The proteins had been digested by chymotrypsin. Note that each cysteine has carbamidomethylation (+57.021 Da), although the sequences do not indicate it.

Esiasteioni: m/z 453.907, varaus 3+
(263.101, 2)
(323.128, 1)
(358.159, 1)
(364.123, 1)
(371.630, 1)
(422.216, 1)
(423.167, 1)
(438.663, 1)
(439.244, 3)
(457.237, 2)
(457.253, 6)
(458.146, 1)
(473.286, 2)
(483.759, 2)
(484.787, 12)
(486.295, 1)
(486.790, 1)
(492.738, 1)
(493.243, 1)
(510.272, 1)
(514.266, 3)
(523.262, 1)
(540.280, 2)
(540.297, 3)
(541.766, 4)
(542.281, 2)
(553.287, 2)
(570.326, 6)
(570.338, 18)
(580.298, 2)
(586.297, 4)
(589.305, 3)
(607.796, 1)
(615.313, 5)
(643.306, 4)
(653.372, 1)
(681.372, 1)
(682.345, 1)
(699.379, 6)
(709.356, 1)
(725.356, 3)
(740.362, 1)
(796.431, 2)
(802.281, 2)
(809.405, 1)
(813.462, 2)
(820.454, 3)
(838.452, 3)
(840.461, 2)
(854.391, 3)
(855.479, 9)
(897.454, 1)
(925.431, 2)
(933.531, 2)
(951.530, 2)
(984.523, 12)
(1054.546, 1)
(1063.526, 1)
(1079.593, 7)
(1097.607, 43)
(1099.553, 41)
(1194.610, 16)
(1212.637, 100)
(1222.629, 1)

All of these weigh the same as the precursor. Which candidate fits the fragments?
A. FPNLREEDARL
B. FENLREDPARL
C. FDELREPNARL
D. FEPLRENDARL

Answer: C, FDELREPNARL. Compare the matched b and y ions: 1 for A, 1 for B, 8 for C and 1 for D.

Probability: 99%
What each peak is:
473.286 y4
570.338 y5
699.379 y6
855.479 y7
484.787 y8^2+
1097.607 y9
1212.637 y10
263.101 b2
681.372 y6-H2O
838.452 y7-NH3
1079.593 y9-H2O
540.297 y9-H2O^2+
358.159 internal DEL
439.244 internal PNAR
514.266 internal DELR